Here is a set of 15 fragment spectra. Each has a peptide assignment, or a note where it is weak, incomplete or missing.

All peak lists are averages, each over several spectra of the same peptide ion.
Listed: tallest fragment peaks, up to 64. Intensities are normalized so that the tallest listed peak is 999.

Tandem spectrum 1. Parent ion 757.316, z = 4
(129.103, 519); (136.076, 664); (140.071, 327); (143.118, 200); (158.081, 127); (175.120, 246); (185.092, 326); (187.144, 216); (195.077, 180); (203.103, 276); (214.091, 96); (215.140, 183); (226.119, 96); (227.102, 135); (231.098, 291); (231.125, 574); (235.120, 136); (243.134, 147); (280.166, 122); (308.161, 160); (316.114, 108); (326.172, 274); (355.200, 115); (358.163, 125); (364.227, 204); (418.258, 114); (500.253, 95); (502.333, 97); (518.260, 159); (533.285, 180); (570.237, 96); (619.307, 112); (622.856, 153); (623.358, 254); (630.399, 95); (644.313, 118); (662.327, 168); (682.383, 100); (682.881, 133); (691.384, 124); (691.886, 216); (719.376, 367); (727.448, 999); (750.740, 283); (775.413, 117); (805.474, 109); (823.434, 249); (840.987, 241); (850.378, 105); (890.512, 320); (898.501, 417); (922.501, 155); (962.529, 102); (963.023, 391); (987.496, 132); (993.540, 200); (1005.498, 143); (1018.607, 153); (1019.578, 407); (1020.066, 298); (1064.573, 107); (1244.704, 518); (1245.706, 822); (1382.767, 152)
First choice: AVYFPHQASN[Deamidated]YDPDYDYEC[Carbamidomethyl]ATQDGAK, 0.60
Explained peaks:
- 518.26: y5+
- 619.31: y6+
- 850.38: y8+
- 129.10: y1-H2O+
- 500.25: y5-H2O+
- 143.12: a2+
- 136.08: imm Y

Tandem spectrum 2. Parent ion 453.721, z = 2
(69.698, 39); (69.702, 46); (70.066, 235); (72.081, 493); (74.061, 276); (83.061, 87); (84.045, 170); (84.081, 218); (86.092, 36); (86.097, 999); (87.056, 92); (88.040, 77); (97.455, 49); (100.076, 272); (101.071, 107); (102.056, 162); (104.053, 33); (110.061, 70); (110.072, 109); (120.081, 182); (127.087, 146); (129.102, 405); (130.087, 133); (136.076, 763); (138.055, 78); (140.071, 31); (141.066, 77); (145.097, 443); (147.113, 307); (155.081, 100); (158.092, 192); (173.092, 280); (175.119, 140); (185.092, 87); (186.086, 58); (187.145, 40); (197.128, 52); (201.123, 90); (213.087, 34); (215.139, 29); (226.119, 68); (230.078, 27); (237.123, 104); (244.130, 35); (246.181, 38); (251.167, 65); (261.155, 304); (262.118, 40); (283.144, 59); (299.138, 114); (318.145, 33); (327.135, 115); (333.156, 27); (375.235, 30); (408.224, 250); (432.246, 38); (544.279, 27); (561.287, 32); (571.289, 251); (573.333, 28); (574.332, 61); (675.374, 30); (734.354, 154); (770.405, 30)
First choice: ATYYFNK, 0.99
Explained peaks:
- 147.11: y1+
- 261.16: y2+
- 408.22: y3+
- 571.29: y4+
- 734.35: y5+
- 173.09: b2+
- 129.10: y1-H2O+
- 130.09: y1-NH3+
- 244.13: y2-NH3+
- 155.08: b2-H2O+
- 318.15: b3-H2O+
- 145.10: a2+
- 74.06: imm T
- 84.08: imm K-NH3
- 87.06: imm N
- 120.08: imm F
- 136.08: imm Y

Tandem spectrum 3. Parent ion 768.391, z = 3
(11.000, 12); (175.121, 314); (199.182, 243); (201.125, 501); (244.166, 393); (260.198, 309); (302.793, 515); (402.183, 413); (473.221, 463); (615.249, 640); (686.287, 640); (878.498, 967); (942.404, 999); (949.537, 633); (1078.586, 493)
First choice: C[Carbamidomethyl]PEEVAQQLAVEAGSDVFLLK, 0.90
Explained peaks:
- 260.20: y2+
- 878.50: y8+
- 949.54: y9+
- 1078.59: y10+
- 615.25: b5+
- 686.29: b6+
- 942.40: b8+

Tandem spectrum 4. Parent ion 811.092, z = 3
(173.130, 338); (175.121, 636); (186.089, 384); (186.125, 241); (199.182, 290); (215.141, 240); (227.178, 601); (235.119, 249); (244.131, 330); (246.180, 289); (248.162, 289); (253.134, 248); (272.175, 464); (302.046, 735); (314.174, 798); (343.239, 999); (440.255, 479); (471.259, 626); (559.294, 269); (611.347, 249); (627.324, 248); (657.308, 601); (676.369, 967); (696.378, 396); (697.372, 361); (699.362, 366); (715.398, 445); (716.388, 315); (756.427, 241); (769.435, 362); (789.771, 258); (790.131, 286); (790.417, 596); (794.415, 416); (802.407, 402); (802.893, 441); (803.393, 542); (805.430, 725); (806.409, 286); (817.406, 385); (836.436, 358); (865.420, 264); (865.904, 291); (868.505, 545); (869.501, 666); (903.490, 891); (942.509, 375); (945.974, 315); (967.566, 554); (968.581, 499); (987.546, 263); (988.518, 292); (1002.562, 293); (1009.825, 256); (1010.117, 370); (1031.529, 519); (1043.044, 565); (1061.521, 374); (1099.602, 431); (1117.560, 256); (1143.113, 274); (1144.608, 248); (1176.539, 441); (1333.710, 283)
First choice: ASANRGVLVVMN[Deamidated]DTVLDGRDVTK, 0.85 / ASAN[Deamidated]RGVLVVMNDTVLDGRDVTK, 0.05
The peaks do not settle the modification site.
Explained peaks, assuming the first:
- 248.16: y2+
- 790.42: y7+
- 903.49: y8+
- 1002.56: y9+
- 1333.71: y12+
- 769.44: b8+
- 868.51: b9+
- 967.57: b10+
- 1043.04: b20++
- 1143.11: b22++
- 805.43: p-NH3+++
- 968.58: b10+ 13C

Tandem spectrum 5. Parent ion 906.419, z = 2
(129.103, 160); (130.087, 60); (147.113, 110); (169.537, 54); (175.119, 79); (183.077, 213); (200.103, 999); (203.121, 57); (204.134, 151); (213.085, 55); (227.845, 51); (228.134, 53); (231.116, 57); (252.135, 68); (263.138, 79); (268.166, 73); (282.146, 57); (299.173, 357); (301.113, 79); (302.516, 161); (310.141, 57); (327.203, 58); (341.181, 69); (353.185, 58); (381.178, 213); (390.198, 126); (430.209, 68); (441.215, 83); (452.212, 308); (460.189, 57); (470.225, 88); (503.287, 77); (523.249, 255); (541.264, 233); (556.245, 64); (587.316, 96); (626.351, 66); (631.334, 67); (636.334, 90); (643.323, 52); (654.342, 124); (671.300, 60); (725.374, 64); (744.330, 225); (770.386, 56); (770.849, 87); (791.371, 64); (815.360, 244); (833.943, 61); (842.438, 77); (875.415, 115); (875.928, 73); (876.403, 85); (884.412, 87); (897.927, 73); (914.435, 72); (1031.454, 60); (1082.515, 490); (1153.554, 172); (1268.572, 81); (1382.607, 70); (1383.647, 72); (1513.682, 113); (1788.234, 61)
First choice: AQVMNDAPAVASTDYMK, 0.99
Explained peaks:
- 147.11: y1+
- 441.22: y3+
- 556.25: y4+
- 744.33: y6+
- 815.36: y7+
- 914.44: y8+
- 1082.52: y10+
- 1153.55: y11+
- 1268.57: y12+
- 1382.61: y13+
- 1513.68: y14+
- 200.10: b2+
- 299.17: b3+
- 430.21: b4+
- 129.10: y1-H2O+
- 130.09: y1-NH3+
- 183.08: b2-NH3+
- 282.15: b3-NH3+
- 897.93: p-NH3++
- 203.12: VM-CO internal
- 228.13: QV internal
- 231.12: VM internal
- 268.17: PAV internal
- 301.11: NDA internal
- 460.19: VMND internal

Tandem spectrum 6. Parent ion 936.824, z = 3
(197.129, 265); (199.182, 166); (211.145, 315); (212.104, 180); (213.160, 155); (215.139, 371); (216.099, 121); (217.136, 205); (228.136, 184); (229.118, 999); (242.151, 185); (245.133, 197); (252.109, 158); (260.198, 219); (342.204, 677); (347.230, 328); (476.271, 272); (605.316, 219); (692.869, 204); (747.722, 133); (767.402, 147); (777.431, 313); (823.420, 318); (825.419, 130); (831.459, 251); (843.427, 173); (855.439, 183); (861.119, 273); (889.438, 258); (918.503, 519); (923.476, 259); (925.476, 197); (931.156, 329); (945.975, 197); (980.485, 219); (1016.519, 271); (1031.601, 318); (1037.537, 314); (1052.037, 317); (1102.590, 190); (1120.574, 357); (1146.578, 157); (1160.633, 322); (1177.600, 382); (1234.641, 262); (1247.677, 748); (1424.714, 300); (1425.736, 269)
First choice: DILLNHAWSLFNHSELSLLEESLK, 0.99
Explained peaks:
- 260.20: y2+
- 347.23: y3+
- 476.27: y4+
- 605.32: y5+
- 918.50: y8+
- 1031.60: y9+
- 1160.63: y10+
- 1247.68: y11+
- 692.87: y12++
- 823.42: y14++
- 923.48: y16++
- 1016.52: y17++
- 1052.04: y18++
- 1120.57: y19++
- 1177.60: y20++
- 229.12: b2+
- 342.20: b3+
- 777.43: b7+
- 1424.71: b12+
- 889.44: b15++
- 945.98: b16++
- 1102.59: b19++
- 1146.58: b10-NH3+
- 980.49: b17-H2O++
- 1037.54: b18-NH3++
- 931.16: p-NH3+++
- 228.14: LN internal
- 252.11: NH internal
- 1425.74: b12+ 13C

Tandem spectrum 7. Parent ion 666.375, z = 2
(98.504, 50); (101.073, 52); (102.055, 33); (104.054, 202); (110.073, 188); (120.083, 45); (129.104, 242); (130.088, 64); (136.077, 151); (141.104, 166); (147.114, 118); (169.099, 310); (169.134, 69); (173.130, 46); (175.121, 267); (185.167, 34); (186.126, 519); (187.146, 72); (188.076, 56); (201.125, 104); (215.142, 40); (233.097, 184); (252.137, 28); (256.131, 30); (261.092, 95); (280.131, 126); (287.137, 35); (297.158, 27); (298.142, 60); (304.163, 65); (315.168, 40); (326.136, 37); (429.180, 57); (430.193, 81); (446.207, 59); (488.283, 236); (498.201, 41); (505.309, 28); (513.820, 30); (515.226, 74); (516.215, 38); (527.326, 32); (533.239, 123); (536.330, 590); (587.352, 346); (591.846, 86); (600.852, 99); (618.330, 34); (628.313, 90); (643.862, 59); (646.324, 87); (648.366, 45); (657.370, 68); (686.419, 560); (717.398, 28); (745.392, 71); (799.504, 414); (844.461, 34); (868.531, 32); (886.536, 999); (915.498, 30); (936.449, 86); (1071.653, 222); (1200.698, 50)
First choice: AVVFAVVEGRER, 0.99
Explained peaks:
- 175.12: y1+
- 304.16: y2+
- 646.32: y5+
- 745.39: y6+
- 844.46: y7+
- 915.50: y8+
- 488.28: b5+
- 587.35: b6+
- 686.42: b7+
- 287.14: y2-NH3+
- 628.31: y5-H2O+
- 657.37: p-H2O++
- 102.06: imm E
- 120.08: imm F

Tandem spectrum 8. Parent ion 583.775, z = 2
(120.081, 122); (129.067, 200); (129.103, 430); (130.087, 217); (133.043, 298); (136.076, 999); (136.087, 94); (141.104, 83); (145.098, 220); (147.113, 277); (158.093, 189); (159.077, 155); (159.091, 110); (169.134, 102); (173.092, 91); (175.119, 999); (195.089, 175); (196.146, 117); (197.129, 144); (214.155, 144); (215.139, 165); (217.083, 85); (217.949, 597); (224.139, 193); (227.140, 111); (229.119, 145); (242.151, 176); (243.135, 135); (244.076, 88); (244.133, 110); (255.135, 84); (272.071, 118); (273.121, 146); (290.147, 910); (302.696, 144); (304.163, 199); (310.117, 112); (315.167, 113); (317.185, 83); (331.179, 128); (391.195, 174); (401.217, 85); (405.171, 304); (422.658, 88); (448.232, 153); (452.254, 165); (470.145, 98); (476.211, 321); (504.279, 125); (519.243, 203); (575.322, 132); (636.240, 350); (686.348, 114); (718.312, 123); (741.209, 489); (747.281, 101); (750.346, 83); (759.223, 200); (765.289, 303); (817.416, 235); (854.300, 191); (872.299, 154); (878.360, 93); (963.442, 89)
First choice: DAYNQALSER, 0.99
Explained peaks:
- 175.12: y1+
- 304.16: y2+
- 391.20: y3+
- 504.28: y4+
- 817.42: y7+
- 158.09: y1-NH3+
- 686.35: y6-NH3+
- 159.08: a2+
- 136.08: imm Y

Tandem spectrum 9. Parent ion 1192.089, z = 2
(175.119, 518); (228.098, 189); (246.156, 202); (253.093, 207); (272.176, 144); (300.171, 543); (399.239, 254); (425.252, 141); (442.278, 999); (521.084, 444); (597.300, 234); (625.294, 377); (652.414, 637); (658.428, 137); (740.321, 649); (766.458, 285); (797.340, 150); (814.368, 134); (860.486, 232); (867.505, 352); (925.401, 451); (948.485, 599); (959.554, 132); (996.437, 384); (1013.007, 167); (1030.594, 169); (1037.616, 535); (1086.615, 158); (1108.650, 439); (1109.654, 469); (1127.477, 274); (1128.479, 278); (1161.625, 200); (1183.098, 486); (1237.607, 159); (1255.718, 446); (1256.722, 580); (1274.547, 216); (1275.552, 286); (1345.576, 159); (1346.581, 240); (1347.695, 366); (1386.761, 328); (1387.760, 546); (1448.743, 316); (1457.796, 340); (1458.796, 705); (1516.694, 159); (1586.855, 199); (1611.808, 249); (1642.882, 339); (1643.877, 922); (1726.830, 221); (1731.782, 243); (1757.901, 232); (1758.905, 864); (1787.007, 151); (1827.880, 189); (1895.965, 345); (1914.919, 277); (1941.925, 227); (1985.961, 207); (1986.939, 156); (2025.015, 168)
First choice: ASSIEHDGQAMFAGLTN[Deamidated]PLPVAR, 0.85 / ASSIEHDGQ[Deamidated]AMFAGLTNPLPVAR, 0.15
The peaks do not settle the modification site.
Explained peaks, assuming the first:
- 175.12: y1+
- 246.16: y2+
- 442.28: y4+
- 652.41: y6+
- 1109.65: y11+
- 1256.72: y12+
- 1387.76: y13+
- 1458.80: y14+
- 1586.86: y15+
- 1643.88: y16+
- 1758.91: y17+
- 1895.97: y18+
- 948.49: y18++
- 2025.02: y19+
- 1013.01: y19++
- 625.29: b6+
- 740.32: b7+
- 797.34: b8+
- 925.40: b9+
- 996.44: b10+
- 1127.48: b11+
- 1274.55: b12+
- 1345.58: b13+
- 1731.78: b17+
- 1941.93: b19+
- 425.25: y4-NH3+
- 228.10: b3-H2O+
- 597.30: a6+
- 1183.10: p-H2O++
- 253.09: HD internal
- 1128.48: b11+ 13C
- 1275.55: b12+ 13C
- 1346.58: b13+ 13C

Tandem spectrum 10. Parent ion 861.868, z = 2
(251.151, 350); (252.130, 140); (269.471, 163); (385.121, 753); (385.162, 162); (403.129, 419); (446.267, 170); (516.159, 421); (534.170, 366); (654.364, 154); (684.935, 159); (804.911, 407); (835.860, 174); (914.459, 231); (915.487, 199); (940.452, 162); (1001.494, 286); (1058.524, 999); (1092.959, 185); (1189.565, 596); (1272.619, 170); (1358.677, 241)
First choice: C[Pyro-carbamidomethyl]TASMMGSGYFTSLAR, 0.90
Explained peaks:
- 446.27: y4+
- 914.46: y8+
- 1001.49: y9+
- 1058.52: y10+
- 1189.57: y11+
- 403.13: b4+
- 534.17: b5+
- 385.12: b4-H2O+
- 516.16: b5-H2O+

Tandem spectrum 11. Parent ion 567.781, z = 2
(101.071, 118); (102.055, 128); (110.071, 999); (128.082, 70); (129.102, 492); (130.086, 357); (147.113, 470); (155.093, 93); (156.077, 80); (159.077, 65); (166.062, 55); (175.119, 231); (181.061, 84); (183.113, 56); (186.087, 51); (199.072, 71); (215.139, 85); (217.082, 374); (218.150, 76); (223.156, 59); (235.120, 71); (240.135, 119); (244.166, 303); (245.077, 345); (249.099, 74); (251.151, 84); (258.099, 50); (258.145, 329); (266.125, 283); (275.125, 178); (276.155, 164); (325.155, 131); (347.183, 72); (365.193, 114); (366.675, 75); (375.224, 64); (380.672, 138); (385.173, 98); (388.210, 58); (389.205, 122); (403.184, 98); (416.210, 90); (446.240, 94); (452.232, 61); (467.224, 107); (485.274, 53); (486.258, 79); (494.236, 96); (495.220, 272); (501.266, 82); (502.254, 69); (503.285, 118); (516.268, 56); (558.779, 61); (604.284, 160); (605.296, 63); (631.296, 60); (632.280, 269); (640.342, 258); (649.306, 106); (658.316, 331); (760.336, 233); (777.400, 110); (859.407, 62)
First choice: DELHHQVEK, 0.99
Explained peaks:
- 147.11: y1+
- 276.16: y2+
- 375.22: y3+
- 503.29: y4+
- 640.34: y5+
- 777.40: y6+
- 389.21: y6++
- 245.08: b2+
- 495.22: b4+
- 632.28: b5+
- 760.34: b6+
- 380.67: b6++
- 859.41: b7+
- 129.10: y1-H2O+
- 130.09: y1-NH3+
- 258.15: y2-H2O+
- 485.27: y4-H2O+
- 486.26: y4-NH3+
- 501.27: y8-H2O++
- 217.08: a2+
- 467.22: a4+
- 604.28: a5+
- 558.78: p-H2O++
- 223.16: LH-CO internal
- 251.15: LH internal
- 266.13: HQ internal
- 275.13: HH internal
- 365.19: HQV internal
- 388.21: LHH internal
- 403.18: HHQ internal
- 494.24: HQVE internal
- 502.25: HHQV internal
- 516.27: LHHQ internal
- 101.07: imm Q
- 102.06: imm E
- 110.07: imm H
- 605.30: a5+ 13C

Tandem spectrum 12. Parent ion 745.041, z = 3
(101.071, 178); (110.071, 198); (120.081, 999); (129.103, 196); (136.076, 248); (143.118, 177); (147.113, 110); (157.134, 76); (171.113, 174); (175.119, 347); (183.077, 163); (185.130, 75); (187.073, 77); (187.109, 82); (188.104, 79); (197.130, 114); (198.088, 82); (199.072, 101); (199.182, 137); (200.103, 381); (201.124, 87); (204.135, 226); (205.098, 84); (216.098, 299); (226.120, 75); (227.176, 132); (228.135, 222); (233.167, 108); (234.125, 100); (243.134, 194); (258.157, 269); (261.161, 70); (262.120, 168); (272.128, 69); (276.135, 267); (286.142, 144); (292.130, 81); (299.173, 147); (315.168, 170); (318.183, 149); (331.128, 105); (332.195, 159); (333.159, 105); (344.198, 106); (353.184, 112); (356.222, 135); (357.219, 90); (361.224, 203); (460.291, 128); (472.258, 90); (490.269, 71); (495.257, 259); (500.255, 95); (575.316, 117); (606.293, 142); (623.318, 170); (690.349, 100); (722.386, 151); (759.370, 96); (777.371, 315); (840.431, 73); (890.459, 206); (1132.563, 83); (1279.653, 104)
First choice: AQLGDVQQIFN[Deamidated]QLSDDIATR, 0.85
Explained peaks:
- 175.12: y1+
- 460.29: y4+
- 575.32: y5+
- 690.35: y6+
- 777.37: y7+
- 890.46: y8+
- 200.10: b2+
- 840.43: b8+
- 258.16: y2-H2O+
- 759.37: y7-H2O+
- 183.08: b2-NH3+
- 353.18: b4-NH3+
- 272.13: GDV internal
- 286.14: LGD internal
- 299.17: QLG internal
- 101.07: imm Q
- 120.08: imm F

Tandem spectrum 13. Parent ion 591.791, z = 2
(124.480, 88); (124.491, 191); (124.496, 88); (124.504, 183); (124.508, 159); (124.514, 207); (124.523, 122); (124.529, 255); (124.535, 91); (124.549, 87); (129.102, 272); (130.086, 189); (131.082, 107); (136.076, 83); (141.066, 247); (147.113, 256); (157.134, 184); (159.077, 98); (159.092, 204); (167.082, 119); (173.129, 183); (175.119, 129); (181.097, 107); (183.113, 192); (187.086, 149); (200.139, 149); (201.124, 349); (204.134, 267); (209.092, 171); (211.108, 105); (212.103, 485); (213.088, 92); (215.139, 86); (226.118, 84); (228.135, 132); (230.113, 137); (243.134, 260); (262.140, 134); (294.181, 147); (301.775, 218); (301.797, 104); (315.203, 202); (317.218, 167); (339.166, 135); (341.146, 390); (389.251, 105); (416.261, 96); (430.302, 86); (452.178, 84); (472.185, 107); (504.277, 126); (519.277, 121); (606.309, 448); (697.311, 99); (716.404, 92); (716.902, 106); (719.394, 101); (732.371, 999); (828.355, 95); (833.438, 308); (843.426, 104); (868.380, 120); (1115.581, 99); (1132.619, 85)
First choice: DDSGTHLAAPAK, 0.60
Explained peaks:
- 147.11: y1+
- 315.20: y3+
- 868.38: b9+
- 129.10: y1-H2O+
- 130.09: y1-NH3+
- 200.14: y2-H2O+
- 201.12: y2-NH3+

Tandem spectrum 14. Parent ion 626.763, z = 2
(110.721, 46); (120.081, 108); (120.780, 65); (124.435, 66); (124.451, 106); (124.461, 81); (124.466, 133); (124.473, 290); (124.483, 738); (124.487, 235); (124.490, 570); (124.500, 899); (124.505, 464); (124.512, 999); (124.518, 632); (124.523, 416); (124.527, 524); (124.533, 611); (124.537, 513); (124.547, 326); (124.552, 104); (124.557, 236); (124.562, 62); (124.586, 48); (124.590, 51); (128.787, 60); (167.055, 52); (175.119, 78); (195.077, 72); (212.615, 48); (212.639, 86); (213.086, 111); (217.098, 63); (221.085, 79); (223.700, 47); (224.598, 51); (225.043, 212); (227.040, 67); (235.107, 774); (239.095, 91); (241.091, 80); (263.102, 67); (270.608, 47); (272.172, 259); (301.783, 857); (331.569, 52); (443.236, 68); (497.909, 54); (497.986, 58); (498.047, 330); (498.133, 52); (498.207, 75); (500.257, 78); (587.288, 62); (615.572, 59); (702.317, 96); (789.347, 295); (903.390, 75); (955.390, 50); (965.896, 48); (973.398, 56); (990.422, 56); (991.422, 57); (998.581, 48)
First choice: DFSNSDSGGPNR, 0.90
Explained peaks:
- 175.12: y1+
- 443.24: y4+
- 500.26: y5+
- 587.29: y6+
- 702.32: y7+
- 789.35: y8+
- 903.39: y9+
- 990.42: y10+
- 263.10: b2+
- 973.40: y10-NH3+
- 235.11: a2+
- 120.08: imm F
- 991.42: y10+ 13C

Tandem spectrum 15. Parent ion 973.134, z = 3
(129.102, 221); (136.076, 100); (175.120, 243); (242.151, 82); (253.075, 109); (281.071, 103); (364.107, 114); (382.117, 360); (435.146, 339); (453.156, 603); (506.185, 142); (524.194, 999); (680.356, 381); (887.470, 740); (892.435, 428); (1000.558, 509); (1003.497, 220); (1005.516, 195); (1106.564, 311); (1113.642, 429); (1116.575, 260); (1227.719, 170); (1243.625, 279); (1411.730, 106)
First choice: C[Pyro-carbamidomethyl]HTAAYPKPVDVNTHHTLPDFIMNR, 0.90
Explained peaks:
- 175.12: y1+
- 680.36: y5+
- 892.44: y7+
- 1005.52: y8+
- 1106.56: y9+
- 1243.63: y10+
- 1003.50: y17++
- 281.07: b2+
- 382.12: b3+
- 453.16: b4+
- 524.19: b5+
- 364.11: b3-H2O+
- 435.15: b4-H2O+
- 506.19: b5-H2O+
- 253.08: a2+
- 136.08: imm Y

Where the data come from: Taxonomy: Escherichia coli. The data were collected using HCD fragmentation.